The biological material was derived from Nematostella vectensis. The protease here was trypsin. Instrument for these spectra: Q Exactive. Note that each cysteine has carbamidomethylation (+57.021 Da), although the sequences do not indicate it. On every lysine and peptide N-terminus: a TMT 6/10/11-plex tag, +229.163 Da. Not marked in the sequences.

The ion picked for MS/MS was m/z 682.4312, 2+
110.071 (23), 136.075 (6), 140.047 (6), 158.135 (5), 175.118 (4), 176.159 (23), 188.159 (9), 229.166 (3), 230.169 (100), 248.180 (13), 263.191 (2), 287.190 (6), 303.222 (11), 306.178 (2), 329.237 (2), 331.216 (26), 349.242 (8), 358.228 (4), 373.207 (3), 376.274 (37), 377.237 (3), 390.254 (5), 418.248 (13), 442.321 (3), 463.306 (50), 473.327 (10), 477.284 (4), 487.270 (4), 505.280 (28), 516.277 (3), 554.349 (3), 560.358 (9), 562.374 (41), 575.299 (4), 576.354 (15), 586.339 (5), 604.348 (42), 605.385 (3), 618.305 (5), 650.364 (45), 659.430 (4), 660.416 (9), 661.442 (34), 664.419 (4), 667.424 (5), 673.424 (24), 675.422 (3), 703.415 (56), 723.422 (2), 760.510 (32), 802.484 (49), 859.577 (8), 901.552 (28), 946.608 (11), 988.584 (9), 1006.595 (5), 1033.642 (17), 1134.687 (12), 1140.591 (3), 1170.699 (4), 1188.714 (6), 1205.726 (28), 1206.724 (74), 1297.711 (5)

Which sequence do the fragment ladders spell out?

Precursor neutral mass is 1362.848 Da (m/z 682.4312, charge state 2+).

Starting from water plus a proton (19.018), the y series reads from the C-terminus:
y1 376.274: +357.256 = K(+229.16)
y2 463.306: +87.032 = S
y3 562.374: +99.068 = V
y4 661.442: +99.068 = V
y5 760.510: +99.068 = V
y6 859.577: +99.067 = V
y7 946.608: +87.031 = S
y8 1033.642: +87.034 = S
Taking the last y ion from MH+ leaves 330.21 = T with the terminal +229.16

The b ladder begins at 1.007 (a proton) and is read from the N-terminus:
b1 331.216: +330.209 = T with the terminal +229.16
b2 418.248: +87.032 = S
b3 505.280: +87.032 = S
b4 604.348: +99.068 = V
b5 703.415: +99.067 = V
b6 802.484: +99.069 = V
b7 901.552: +99.068 = V
b8 988.584: +87.032 = S
From: last b ion; to: whole peptide (MH+ - H2O); difference: 357.26 = K(+229.16)

Assigned peptide TSSVVVVSK, theoretical mass 1362.849 Da.

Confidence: secure
Fragment ions: [(230.169, "tag ion"), (703.415, "b5"), (463.306, "y2"), (802.484, "b6"), (604.348, "b4"), (562.374, "y3"), (376.274, "y1"), (661.442, "y4"), (760.510, "y5"), (505.280, "b3"), (901.552, "b7"), (331.216, "b1"), (673.424, "prec-18(2+)"), (1033.642, "y8"), (576.354, "a4"), (418.248, "b2"), (946.608, "y7"), (303.222, "a1"), (988.584, "b8"), (859.577, "y6"), (586.339, "b4-18"), (390.254, "a2"), (477.284, "a3"), (487.270, "b3-18"), (675.422, "a5"), (373.207, "internal SSVV")]